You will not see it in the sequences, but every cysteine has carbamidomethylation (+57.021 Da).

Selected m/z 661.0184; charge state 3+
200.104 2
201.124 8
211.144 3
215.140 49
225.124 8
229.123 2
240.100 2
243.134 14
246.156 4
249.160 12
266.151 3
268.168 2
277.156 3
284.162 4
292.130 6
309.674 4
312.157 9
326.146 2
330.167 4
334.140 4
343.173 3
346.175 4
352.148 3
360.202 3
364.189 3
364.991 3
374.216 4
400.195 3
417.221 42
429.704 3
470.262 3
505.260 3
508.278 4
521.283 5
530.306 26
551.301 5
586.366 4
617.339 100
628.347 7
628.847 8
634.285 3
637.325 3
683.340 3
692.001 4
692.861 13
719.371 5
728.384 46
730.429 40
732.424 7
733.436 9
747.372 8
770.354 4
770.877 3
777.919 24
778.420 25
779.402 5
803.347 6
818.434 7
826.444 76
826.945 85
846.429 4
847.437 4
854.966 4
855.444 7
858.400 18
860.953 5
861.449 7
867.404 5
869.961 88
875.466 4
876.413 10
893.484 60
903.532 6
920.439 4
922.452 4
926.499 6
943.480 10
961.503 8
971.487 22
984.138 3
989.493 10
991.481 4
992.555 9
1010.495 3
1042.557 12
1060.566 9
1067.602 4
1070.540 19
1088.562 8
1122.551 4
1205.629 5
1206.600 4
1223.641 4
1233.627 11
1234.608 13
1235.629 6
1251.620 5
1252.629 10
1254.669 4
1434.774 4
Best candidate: ELSPVAEQLVYLSLGNAR, carrying a sodium ion in place of a proton (+21.982 Da) at an undetermined site
Posterior probability: 90%
Alternative assignments: none
Interpreted peaks: y2+ = 246.156, y3+ = 360.202, y4+ = 417.221, y5+ = 530.306, y6+ = 617.339, y7+ = 730.429, y8+ = 893.484, y9+ = 992.555, y12++ = 692.861, y13++ = 728.384, y14++ = 777.919, y15++ = 826.444, y15+++ = 551.301, y16++ = 869.961, y17++ = 926.499, b2+ = 243.134, b3+ = 330.167, b8+ = 876.413, b9+ = 989.493, b10+ = 1088.562, b11+ = 1251.620, y3-NH3+ = 343.173, y4-NH3+ = 400.195, y13-H2O++ = 719.371, y16-H2O++ = 860.953, y16-NH3++ = 861.449, b2-H2O+ = 225.124, b3-H2O+ = 312.157, b5-H2O+ = 508.278, b8-H2O+ = 858.400, b9-H2O+ = 971.487, b11-NH3+ = 1234.608, a2+ = 215.140, a9+ = 961.503, a10+ = 1060.566, int(LS) = 201.124, int(YL-CO) = 249.160, int(SPV-H2O) = 266.151, int(PVA) = 268.168, int(YL) = 277.156, int(SPV) = 284.162, int(YLS-H2O) = 346.175, int(YLS) = 364.189, y14++ isotope = 778.420, y15++ isotope = 826.945

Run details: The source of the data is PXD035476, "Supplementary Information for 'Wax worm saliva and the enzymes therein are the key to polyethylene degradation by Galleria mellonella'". The material is from Galleria mellonella. Protease for the digest: trypsin. Which instrument? Q Exactive HF.